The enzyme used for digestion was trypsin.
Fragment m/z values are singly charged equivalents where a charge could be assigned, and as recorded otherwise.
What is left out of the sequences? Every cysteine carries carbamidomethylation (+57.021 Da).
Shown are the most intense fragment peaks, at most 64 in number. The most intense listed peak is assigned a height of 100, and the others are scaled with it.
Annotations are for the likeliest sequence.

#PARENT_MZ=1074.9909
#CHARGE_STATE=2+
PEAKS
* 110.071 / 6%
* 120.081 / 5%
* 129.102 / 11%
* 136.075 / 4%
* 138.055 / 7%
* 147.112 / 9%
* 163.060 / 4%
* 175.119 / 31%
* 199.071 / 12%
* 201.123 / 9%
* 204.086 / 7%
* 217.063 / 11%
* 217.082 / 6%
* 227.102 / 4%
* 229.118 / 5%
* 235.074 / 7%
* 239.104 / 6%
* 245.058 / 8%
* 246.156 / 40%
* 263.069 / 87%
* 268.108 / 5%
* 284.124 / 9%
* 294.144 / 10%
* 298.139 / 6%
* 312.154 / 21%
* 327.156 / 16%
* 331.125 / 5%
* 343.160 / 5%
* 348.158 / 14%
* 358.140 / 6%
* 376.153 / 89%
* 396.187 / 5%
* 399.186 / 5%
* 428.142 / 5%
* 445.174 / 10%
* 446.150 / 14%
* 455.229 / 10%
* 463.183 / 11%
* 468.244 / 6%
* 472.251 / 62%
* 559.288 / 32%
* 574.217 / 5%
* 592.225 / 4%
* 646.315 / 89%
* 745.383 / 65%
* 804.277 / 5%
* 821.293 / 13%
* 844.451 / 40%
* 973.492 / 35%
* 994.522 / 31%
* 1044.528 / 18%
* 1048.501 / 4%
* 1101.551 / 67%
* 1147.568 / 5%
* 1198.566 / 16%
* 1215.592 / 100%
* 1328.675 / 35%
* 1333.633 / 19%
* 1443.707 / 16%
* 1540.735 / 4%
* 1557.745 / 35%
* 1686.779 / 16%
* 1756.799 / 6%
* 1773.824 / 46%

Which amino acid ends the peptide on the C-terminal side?
Arginine, written R.

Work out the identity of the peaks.
mz,ion
175.119,y1
199.071,b2-64
201.123,internal-IS
217.082,internal-SE
227.102,internal-PE
229.118,internal-DI
235.074,a2
245.058,b2-18
246.156,y2
263.069,b2
298.139,internal-PEA
312.154,b3-64
331.125,internal-SEN
343.160,internal-NDI
348.158,a3
358.140,b3-18
376.153,b3
399.186,b4-64
445.174,b4-18
446.150,internal-SEND
455.229,y4-17
463.183,b4
472.251,y4
559.288,y5
574.217,b5-18
592.225,b5
646.315,y6
745.383,y7
804.277,b7-17
821.293,b7
844.451,y8
973.492,y9
1044.528,y10
1101.551,y11
1198.566,y12-17
1215.592,y12
1328.675,y13
1443.707,y14
1557.745,y15
1686.779,y16
1773.824,y17

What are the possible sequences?
  M[+15.9949]DISENDINGAEVVSSPEAR: 99%

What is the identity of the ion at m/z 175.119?
For m/z 175.119, the assignment is y1: the last residue (R), charge 1+.